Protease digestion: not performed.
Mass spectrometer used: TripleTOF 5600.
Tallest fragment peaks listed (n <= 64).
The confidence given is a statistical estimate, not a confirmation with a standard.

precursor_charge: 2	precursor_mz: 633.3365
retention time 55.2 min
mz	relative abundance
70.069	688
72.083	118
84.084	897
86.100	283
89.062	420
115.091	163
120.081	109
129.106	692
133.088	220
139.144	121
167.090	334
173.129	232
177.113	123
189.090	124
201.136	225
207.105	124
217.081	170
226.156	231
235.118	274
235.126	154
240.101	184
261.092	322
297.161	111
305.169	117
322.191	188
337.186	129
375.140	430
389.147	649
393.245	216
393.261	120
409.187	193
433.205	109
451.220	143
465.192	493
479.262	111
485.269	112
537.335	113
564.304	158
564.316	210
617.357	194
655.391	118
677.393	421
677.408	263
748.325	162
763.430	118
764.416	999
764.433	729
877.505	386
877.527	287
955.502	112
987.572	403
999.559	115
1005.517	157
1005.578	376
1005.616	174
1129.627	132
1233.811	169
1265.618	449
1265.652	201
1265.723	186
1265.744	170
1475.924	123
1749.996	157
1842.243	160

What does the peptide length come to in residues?
It has 10 residues.

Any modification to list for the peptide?
Negative.

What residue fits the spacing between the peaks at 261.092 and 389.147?
They sit 128.055 apart, and that matches glutamine (Q) (residue mass 128.059).

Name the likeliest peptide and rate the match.
MEQISIIERF (near certain, 99%)

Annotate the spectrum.
120.081 = Imm-F | 261.092 = b2 | 322.191 = y2 | 389.147 = b3 | 564.316 = y4 | 677.393 = y5 | 764.433 = y6 | 877.505 = y7 | 987.572 = y8-H2O | 1005.578 = y8 | 1265.652 = p